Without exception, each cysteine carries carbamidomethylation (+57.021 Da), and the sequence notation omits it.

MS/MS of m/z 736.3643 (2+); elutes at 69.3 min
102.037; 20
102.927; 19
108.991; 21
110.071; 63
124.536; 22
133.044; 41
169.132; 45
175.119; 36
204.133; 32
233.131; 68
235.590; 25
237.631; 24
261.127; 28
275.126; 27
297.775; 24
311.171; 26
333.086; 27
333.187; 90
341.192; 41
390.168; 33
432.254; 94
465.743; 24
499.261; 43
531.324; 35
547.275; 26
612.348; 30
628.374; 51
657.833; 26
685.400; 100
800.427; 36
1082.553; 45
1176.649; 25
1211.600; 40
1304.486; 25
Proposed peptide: M[Oxidation]LEDQNLISAHGK
Confidence: 0.99
Modifications: oxidation on M1
Precursor mass error: +0.3 ppm
Explained intensity: 32%
Bonds covered: 6 of 12
Peak annotations:
102.037; 20 "unassigned"
102.927; 19 "unassigned"
108.991; 21 "unassigned"
110.071; 63 "imm. H"
124.536; 22 "unassigned"
133.044; 41 "unassigned"
169.132; 45 "unassigned"
175.119; 36 "unassigned"
204.133; 32 "y2"
233.131; 68 "a2"
235.590; 25 "unassigned"
237.631; 24 "unassigned"
261.127; 28 "b2"
275.126; 27 "unassigned"
297.775; 24 "unassigned"
311.171; 26 "unassigned"
333.086; 27 "unassigned"
333.187; 90 "unassigned"
341.192; 41 "y3"
390.168; 33 "b3"
432.254; 94 "unassigned"
465.743; 24 "unassigned"
499.261; 43 "y5"
531.324; 35 "unassigned"
547.275; 26 "unassigned"
612.348; 30 "y6"
628.374; 51 "unassigned"
657.833; 26 "unassigned"
685.400; 100 "unassigned"
800.427; 36 "unassigned"
1082.553; 45 "y10"
1176.649; 25 "unassigned"
1211.600; 40 "y11"
1304.486; 25 "unassigned"

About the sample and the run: Proteins were digested with trypsin. MS2 spectra: HCD, acquired on Q Exactive.